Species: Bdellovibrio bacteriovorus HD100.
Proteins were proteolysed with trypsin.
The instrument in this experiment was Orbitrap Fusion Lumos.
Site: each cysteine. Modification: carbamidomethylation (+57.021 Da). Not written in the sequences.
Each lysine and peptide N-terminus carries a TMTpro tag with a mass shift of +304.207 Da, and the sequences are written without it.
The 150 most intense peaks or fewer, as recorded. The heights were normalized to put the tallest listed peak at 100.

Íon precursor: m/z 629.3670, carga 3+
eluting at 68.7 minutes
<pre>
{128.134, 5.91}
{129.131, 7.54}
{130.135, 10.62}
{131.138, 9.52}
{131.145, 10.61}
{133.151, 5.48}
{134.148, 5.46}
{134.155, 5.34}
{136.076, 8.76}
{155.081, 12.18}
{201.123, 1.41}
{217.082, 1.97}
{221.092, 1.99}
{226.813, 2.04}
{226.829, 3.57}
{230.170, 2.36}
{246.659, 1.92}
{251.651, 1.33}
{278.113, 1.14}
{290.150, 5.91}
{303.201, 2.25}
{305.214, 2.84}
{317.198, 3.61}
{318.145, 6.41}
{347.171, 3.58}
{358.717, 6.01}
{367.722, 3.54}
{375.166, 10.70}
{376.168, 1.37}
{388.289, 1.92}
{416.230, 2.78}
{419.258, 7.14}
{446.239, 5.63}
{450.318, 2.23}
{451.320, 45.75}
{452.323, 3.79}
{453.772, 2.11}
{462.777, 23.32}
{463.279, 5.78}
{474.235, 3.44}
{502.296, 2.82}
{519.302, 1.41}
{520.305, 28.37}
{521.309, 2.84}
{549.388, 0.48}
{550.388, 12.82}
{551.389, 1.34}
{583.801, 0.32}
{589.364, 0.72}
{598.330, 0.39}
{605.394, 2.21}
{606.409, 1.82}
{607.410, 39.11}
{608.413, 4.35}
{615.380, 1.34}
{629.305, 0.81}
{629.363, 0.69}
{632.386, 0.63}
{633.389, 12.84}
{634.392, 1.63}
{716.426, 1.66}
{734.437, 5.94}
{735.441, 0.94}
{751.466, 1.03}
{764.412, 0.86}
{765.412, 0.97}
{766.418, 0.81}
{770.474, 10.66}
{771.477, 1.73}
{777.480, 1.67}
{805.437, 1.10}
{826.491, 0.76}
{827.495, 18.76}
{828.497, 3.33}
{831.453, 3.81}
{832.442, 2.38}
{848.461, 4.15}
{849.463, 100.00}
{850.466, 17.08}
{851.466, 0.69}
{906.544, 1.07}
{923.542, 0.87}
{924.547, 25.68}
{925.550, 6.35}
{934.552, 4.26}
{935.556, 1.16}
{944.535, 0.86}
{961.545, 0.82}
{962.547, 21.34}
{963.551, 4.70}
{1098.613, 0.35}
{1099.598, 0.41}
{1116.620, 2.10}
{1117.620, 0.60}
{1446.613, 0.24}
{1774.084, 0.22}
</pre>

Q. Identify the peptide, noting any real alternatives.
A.
1. NTLTDIPGYGVK	99%

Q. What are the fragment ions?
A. reporter ion 128.134 | reporter ion 129.131 | reporter ion 130.135 | reporter ion 131.138 | reporter ion 131.145 | reporter ion 133.151 | reporter ion 134.148 | reporter ion 134.155 | imm Y 136.076 | internal PG 155.081 | internal TD 217.082 | internal GY 221.092 | internal GYG 278.113 | whole tag 305.214 | internal PGY 318.145 | internal PGYG 375.166 | internal PGYG 13C 376.168 | b1 419.258 | y1 451.320 | y1 13C 452.323 | y6++ 462.777 | y6++ 13C 463.279 | internal PGYGV 474.235 | b2-H2O 502.296 | b2 520.305 | b2 13C 521.309 | y2 550.388 | y2 13C 551.389 | a3 605.394 | y3 607.410 | y3 13C 608.413 | b3-H2O 615.380 | precursor+++ 629.363 | b3 633.389 | b3 13C 634.392 | b4-H2O 716.426 | b4 734.437 | b4 13C 735.441 | y4 770.474 | y4 13C 771.477 | y5 827.495 | y5 13C 828.497 | b5-H2O 831.453 | b5-NH3 832.442 | b5 849.463 | b5 13C 850.466 | b5 13C2 851.466 | y6 924.547 | y6 13C 925.550 | a6 934.552 | a6 13C 935.556 | b6-H2O 944.535 | b6 962.547 | b6 13C 963.551 | b8-H2O 1098.613 | b8-NH3 1099.598 | b8 1116.620 | b8 13C 1117.620

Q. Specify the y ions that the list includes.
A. y1, y2, y3, y4, y5 and y6.

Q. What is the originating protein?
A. ABC-type transporter involved in lipoprotein release (lolE, Q6MIL7), residues 197 to 208.